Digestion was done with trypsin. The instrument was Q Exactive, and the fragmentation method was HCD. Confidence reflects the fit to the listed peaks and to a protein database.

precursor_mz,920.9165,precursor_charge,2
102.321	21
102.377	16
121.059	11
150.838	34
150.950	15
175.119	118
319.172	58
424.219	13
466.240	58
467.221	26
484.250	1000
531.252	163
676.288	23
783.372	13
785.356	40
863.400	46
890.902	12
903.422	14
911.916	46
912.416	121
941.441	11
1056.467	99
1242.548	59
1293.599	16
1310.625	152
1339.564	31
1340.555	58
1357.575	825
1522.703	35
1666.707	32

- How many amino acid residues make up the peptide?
  15 residues.

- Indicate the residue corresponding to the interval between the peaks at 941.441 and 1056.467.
  The two peaks differ by 115.026; this matches aspartate (D), residue mass 115.027.

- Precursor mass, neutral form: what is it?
  Evaluating 2 × (m/z − 1.00728) gives 1839.818 Da.

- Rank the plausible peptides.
  DRSSTEKHDWDPPDR (confidence 0.99)

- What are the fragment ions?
  175.119 = y1, 466.240 = y4-18, 467.221 = y4-17, 484.250 = y4, 676.288 = b6, 785.356 = y6, 863.400 = y14^2, 941.441 = b8, 1056.467 = b9, 1242.548 = b10, 1339.564 = b11-18, 1340.555 = b11-17, 1357.575 = b11, 1666.707 = b14